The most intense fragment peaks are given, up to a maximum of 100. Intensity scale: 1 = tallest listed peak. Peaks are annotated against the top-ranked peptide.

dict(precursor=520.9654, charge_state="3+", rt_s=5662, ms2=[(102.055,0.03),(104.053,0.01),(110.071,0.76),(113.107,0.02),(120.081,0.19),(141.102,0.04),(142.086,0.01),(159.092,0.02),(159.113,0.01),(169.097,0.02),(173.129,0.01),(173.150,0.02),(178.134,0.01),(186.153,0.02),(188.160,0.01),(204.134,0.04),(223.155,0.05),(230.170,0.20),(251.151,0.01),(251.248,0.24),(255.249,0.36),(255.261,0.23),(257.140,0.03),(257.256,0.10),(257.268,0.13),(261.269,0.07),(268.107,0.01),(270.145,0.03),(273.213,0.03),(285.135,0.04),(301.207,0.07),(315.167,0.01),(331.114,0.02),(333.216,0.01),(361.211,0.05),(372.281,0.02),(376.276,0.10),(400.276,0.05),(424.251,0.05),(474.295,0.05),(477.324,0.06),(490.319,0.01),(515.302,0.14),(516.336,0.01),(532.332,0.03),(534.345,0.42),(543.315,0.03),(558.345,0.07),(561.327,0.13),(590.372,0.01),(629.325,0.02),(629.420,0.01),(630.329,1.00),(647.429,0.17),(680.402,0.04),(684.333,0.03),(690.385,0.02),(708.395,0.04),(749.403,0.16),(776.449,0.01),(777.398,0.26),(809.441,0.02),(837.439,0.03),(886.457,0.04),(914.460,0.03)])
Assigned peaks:
110.071: imm(H)
120.081: imm(F)
223.155: int(HI-28)
230.170: whole tag
251.151: int(HI)
257.140: int(FH-28)
273.213: a1
285.135: int(FH)
301.207: b1
372.281: a2
376.276: y1
400.276: b2
477.324: y2
515.302: b3
516.336: y3-18
534.345: y3
629.420: y4-18
630.329: b4
647.429: y4
749.403: a5
777.398: b5
886.457: a6
914.460: b6
Top candidate: [+229.1629]-AVDDFHIGTK[+229.1629]
Posterior probability: 0.99
PTMs: a TMT 6/10/11-plex tag on the N-terminus and a TMT 6/10/11-plex tag on K10; Chemical formula: C65[13C]8H115N15[15N]2O20; Mass error: +1.9 ppm; Bonds covered: 9 of 9; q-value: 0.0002; Species: Cyprinodon variegatus; Precursor neutral mass: 1559.874 Da; Order taken from the database: none

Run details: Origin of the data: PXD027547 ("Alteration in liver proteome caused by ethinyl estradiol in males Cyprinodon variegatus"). Sample: Cyprinodon variegatus. Proteolysis was carried out with trypsin. The instrument was LTQ Orbitrap Elite.